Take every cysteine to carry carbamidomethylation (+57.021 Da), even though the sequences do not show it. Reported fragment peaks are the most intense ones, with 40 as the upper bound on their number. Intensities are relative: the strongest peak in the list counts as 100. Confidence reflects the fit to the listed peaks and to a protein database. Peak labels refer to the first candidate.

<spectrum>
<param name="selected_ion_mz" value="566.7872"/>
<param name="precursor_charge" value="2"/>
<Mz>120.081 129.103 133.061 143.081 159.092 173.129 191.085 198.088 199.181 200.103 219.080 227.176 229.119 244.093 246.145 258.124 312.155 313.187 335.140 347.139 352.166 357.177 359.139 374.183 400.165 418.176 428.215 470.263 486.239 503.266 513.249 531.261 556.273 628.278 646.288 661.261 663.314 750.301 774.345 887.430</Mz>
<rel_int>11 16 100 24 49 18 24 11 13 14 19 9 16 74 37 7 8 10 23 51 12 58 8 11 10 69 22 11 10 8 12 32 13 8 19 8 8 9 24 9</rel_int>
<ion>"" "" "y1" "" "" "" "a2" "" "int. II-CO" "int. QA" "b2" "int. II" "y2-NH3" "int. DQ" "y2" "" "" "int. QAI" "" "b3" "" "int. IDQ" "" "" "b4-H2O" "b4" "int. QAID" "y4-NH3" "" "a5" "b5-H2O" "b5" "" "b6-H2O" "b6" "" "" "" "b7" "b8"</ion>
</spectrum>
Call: SMQAIDQIIN
Match probability: 0.99
Modified residues: none
Molecular formula: C47H81N13O17S
Cleavages seen: 8 of 9
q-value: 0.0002
Taxon: Caenorhabditis elegans
Precursor neutral mass: 1131.560 Da

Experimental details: The sample was prepared from Caenorhabditis elegans. The proteins underwent chymotrypsin digestion.